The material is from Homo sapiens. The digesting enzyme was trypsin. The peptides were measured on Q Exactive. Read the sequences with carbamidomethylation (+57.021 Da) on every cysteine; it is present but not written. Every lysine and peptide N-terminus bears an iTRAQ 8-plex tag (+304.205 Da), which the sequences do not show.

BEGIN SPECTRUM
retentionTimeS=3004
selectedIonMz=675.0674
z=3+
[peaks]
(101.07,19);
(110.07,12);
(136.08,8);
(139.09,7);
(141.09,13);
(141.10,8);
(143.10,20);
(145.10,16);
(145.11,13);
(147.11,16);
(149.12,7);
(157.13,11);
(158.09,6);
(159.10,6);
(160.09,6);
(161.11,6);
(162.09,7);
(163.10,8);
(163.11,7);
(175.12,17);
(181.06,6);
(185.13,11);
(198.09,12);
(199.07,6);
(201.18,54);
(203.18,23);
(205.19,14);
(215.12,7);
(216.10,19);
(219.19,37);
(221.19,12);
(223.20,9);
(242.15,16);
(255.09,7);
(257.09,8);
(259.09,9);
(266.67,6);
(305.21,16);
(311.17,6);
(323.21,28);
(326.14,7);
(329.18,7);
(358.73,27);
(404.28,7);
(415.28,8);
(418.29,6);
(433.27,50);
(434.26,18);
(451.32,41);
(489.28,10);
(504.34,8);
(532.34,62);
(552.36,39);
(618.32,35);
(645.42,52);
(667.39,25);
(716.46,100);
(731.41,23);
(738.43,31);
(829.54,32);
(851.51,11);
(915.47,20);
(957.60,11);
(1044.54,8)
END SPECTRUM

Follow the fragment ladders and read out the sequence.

The precursor ion (m/z 675.0674, charge 3+) has a neutral mass of 2022.180 Da.

Start at 19.018 (water plus a proton) and follow the y series from the C-terminus:
y1 451.32: +432.30 = K(+304.21)
y2 552.36: +101.04 = T
y3 667.39: +115.03 = D
y4 738.43: +71.04 = A
y5 851.51: +113.08 = L/I
Last y -> MH+ (whole peptide): 1171.68 = residues left unassigned

The b ladder begins at 1.007 (a proton) and is read from the N-terminus:
b1 433.27: +432.26 = Q with the terminal +304.21
b2 532.34: +99.07 = V
b3 645.42: +113.08 = L/I
b4 716.46: +71.04 = A
b5 829.54: +113.08 = L/I
b6 957.60: +128.06 = Q

From b 957.60, y 851.51 and the neutral mass: 215.08 = tentatively N + T, or Q + S, order unknown

Result: QVLALQ<gap 215.08>LADTK, incomplete where a mass is shown. Mass does not tell L from I, so L stands for either.

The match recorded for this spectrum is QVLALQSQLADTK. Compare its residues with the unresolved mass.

- SQ: calculated 215.091, observed 215.08
Calculated mass 2022.193 Da; observed 2022.180 Da.

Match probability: 99%
Assigned peaks: y1 (451.32); y2 (552.36); y3 (667.39); y4 (738.43); y5 (851.51); b1 (433.27); b2 (532.34); b3 (645.42); b4 (716.46); b5 (829.54); b6 (957.60); a2 (504.34); internal LA-CO (157.13); internal LA (185.13); internal QS-H2O (198.09); internal QS (216.10); internal LQ (242.15); internal LQS-H2O (311.17); internal LQS (329.18); immonium Q (101.07); tag ion (305.21)